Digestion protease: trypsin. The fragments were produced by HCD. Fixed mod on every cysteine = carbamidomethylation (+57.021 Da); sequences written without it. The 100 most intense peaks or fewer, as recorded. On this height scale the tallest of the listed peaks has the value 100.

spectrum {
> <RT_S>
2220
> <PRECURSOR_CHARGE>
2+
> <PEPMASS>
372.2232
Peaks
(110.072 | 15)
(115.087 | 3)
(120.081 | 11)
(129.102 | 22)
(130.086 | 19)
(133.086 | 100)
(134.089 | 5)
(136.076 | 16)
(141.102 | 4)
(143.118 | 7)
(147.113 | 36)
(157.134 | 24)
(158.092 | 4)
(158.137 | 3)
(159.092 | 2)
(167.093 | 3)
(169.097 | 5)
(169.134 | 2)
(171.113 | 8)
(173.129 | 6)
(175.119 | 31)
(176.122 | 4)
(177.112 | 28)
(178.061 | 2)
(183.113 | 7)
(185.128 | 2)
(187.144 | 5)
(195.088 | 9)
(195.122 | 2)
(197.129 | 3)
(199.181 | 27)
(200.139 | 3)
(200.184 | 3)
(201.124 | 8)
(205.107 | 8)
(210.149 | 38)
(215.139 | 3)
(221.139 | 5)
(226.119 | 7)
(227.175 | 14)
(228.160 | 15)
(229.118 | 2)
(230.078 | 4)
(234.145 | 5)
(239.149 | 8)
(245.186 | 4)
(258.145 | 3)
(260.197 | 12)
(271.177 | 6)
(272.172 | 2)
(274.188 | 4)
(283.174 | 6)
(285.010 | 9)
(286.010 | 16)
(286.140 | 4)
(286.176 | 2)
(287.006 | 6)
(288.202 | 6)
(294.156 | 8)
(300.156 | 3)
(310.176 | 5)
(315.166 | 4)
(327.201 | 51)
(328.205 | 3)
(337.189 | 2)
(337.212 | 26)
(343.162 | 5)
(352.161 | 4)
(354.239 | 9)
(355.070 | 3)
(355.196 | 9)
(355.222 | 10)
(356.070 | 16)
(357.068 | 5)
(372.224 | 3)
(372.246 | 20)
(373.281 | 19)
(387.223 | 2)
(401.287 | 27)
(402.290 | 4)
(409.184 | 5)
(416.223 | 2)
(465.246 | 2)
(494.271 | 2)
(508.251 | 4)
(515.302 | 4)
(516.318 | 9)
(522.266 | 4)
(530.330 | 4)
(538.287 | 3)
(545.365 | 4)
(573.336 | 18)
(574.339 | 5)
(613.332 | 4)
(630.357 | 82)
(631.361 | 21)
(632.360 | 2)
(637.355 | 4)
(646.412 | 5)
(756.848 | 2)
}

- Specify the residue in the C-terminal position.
  R, that is, arginine.

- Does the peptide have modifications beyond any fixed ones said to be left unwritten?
  No, there is none to report.

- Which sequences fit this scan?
  LGGDLLR - confident

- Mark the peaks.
  630.357  y6
175.119  y1
401.287  y3
631.361  y6+i
573.336  y5
516.318  y4
171.113  b2
143.118  a2
271.177  y2-17
288.202  y2
574.339  y5+i
343.162  b4
158.092  y1-17
613.332  y6-17
315.166  a4
176.122  y1+i
402.290  y3+i
230.078  GGD internal
286.140  GDL internal
372.224  prec^2
200.139  a3
632.360  y6+2i

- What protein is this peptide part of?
  Integrin beta-2 (ITGB2, P05107, Homo sapiens), residues 149 to 155 (other genes whose proteins hold it: 2).

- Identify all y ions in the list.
  y1, y2, y3, y4, y5 and y6.

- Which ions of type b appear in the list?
  b2 and b4.